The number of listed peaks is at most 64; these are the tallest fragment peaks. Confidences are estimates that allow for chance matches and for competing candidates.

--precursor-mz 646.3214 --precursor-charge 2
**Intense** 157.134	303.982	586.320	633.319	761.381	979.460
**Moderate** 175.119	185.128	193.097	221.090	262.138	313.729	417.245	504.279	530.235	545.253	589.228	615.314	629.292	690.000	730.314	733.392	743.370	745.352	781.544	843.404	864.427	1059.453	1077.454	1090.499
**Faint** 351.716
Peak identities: 157.13 -> a2, 185.13 -> b2, 262.14 -> y2, 545.25 -> y9-H2O++, 586.32 -> y5, 733.39 -> y6, 864.43 -> y7, 979.46 -> y8, 1090.50 -> y9-NH3
Possible identities:
#1 ALQDMFPNLDK | almost certain
Modified residues: none; Molecular formula: C57H90N14O18S; Bonds covered: 6 of 10; Species: Danio rerio; Measured neutral mass: 1290.628 Da; Order taken from the database: A1-L2, P7-L9, D10-K11

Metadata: The biological source of the sample is Danio rerio. Digestion protease: trypsin. How were the spectra acquired? On Q Exactive HF, using HCD.